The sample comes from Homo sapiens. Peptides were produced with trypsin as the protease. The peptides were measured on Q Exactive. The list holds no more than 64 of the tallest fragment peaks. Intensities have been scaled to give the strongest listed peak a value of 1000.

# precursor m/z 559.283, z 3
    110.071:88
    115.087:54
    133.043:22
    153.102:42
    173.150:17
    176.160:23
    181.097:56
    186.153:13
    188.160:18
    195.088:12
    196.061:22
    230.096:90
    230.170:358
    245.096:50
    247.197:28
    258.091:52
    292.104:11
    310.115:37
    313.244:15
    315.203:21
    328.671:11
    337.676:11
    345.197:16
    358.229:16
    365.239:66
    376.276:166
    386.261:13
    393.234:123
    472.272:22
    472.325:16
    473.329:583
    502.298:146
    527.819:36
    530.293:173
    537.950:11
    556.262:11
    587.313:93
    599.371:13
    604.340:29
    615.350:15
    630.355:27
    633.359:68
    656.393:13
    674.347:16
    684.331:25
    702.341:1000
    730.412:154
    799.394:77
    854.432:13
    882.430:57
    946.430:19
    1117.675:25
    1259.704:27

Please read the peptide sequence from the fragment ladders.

The neutral mass of the precursor (m/z 559.283, 3+) is 1674.827 Da.

Series: y; read from: C-terminus; start: water plus a proton (19.018):
y1 376.276: +357.258 = K(+229.16)
y2 473.329: +97.053 = P
y3 633.359: +160.030 = C(+57.02)
y4 730.412: +97.053 = P
From the end of the y ladder to the whole peptide (MH+): 945.42 = an unassigned stretch

b fragments, read from the N-terminus, starting with one proton (1.007):
b1 393.234: +392.227 = Y with the terminal +229.16
b2 530.293: +137.059 = H
b3 587.313: +57.020 = G
b4 702.341: +115.028 = D
b5 799.394: +97.053 = P
b6 946.430: +147.036 = M(+15.99)

The match is the peptide [+229.1629]-YHGDPM[+15.9949]PC[+57.0215]PK[+229.1629]. Its calculated mass is 1674.826 Da.

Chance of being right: 0.99
Labelled peaks:
376.276: y1+
473.329: y2+
633.359: y3+
730.412: y4+
393.234: b1+
530.293: b2+
587.313: b3+
702.341: b4+
799.394: b5+
946.430: b6+
615.350: y3-H2O+
684.331: b4-H2O+
882.430: b6-CH4SO+
365.239: a1+
502.298: a2+
674.347: a4+
537.950: precursor-CH4SO+++
195.088: internal HG
230.096: internal PC[+57.0215]-CO
245.096: internal PM[+15.9949]
258.091: internal PC[+57.0215]
310.115: internal HGD
110.071: H immonium
133.043: C(cam) immonium
230.170: tag ion